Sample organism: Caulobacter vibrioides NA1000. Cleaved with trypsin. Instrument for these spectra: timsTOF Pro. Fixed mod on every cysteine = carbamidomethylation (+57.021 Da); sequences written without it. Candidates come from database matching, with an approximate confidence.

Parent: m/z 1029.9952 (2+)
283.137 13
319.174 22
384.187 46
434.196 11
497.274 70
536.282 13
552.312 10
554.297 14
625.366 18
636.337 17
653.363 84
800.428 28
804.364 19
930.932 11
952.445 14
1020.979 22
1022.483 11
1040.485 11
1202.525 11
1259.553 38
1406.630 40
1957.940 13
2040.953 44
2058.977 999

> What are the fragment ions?
2058.977: precursor
653.363: b7
497.274: b5
384.187: b4
1406.630: y12
1259.553: y11
800.428: b8
1020.979: precursor-H2O^2
319.174: y3
625.366: a7
636.337: b7-NH3
952.445: y8
554.297: b6
536.282: b6-H2O
1957.940: y18
1202.525: y10
434.196: y4
930.932: y17^2
552.312: int. PNALGV

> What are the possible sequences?
* TPNALGVFGYSFLEEN[Deamidated]GSR, very strong, 98%

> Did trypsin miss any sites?
None present.

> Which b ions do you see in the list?
b4, b5, b6, b7 and b8.